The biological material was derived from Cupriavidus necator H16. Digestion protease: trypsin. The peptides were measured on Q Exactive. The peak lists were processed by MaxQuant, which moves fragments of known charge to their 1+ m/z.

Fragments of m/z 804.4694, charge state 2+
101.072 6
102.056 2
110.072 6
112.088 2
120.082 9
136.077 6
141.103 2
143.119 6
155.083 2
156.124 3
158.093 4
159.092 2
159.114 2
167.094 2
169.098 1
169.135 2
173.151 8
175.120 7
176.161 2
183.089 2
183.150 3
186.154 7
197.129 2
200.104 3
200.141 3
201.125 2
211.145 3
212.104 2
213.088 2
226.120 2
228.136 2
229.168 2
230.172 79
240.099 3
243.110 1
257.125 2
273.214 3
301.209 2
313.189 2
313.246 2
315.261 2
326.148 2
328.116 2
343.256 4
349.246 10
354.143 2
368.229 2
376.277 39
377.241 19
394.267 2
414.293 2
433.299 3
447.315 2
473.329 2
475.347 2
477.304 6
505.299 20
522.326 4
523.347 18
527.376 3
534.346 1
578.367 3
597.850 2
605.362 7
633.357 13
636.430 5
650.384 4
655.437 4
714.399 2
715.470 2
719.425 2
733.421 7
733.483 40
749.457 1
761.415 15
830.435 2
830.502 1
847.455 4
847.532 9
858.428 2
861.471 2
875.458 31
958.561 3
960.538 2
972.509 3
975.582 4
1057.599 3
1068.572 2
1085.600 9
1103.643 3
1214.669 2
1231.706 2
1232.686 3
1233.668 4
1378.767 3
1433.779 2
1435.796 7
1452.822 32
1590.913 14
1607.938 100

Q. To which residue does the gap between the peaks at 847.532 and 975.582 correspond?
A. Peak-to-peak difference 128.050; matches glutamine (Q), residue mass 128.059.

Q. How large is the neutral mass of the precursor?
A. Mass (neutral) 1606.924 Da, computed as (m/z − 1.00728) × 2.

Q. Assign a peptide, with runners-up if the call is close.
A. [+229.1629]-FQQQNPLFK[+229.1629]
Estimated probability: 0.99

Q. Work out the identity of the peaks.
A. 101.07 imm Q | 120.08 imm F | 230.17 whole tag | 349.25 a1 | 376.28 y1 | 377.24 b1 | 477.30 a2 | 505.30 b2 | 523.35 y2 | 605.36 a3 | 633.36 b3 | 636.43 y3 | 715.47 y4-H2O | 733.42 a4 | 733.48 y4 | 761.42 b4 | 830.50 y5-NH3 | 847.53 y5 | 858.43 b5-NH3 | 875.46 b5 | 958.56 y6-NH3 | 972.51 b6 | 975.58 y6 | 1057.60 a7 | 1068.57 b7-NH3 | 1085.60 b7 | 1103.64 y7 | 1214.67 b8-H2O | 1231.71 y8 | 1607.94 prec

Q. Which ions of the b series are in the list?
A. b1, b2, b3, b4, b5, b6 and b7.

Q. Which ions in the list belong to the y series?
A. y1, y2, y3, y4, y5, y6, y7 and y8.